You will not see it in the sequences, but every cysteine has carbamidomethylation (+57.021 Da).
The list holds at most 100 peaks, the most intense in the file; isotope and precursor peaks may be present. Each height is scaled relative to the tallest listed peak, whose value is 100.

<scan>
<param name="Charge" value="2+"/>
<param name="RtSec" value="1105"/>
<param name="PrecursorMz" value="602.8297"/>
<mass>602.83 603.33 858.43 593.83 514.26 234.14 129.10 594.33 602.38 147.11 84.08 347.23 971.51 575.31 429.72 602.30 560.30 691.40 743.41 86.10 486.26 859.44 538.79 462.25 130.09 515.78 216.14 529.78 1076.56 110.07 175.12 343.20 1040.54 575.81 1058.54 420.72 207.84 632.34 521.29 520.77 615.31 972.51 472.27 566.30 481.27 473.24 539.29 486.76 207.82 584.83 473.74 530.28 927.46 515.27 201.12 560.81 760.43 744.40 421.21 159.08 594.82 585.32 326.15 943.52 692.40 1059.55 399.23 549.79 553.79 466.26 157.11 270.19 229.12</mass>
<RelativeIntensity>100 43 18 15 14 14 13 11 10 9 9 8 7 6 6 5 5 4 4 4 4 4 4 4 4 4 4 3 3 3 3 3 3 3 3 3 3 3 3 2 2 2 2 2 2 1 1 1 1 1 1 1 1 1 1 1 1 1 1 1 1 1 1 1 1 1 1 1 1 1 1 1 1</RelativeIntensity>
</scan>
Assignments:
y1: 147.11
y2: 234.14
y3: 347.23
y4: 462.25
y6: 691.40
b2: 270.19
b3: 399.23
b4: 514.26
b5: 615.31
b6: 743.41
b7: 858.43
b7^2: 429.72
b8: 971.51
b8^2: 486.26
b9: 1058.54
b9^2: 529.78
y1-18: 129.10
y1-17: 130.09
y2-18: 216.14
y9-18^2: 515.78
b7-18^2: 420.72
b9-18: 1040.54
b9-18^2: 520.77
a8: 943.52
precursor-18^2: 593.83
precursor^2: 602.83
internal LS: 201.12
internal DL: 229.12
immonium K-17: 84.08
immonium L/I: 86.10
b7-18^2 13C: 421.21
b8^2 13C: 486.76
b4 13C: 515.27
b9^2 13C: 530.28
precursor-18^2 13C: 594.33
precursor^2 13C: 603.33
y6 13C: 692.40
b7 13C: 859.44
b8 13C: 972.51
b9 13C: 1059.55
Peptide call: RIEDTKDLSK
Estimated probability: 99%
Runners-up: none found
Theoretical neutral mass: 1203.6459 Da; Precursor error: -0.9 ppm; Intensity explained: 81%; Cleavages seen: 8 of 9; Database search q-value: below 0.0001; Neutral mass: 1203.645 Da

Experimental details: Source organism: Burkholderia sp. H5.7(2011). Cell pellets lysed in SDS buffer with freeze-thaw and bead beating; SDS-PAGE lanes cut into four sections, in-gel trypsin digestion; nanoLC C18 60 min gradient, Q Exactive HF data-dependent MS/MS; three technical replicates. Sample details: strain: SRS-46; genome: SAMN08567954; material: cells; treatment: untreated (no uranium); dose: 0 µM uranium; time: 1 day; medium: 4 M medium with 0.04% yeast extract. The proteins had been digested by trypsin.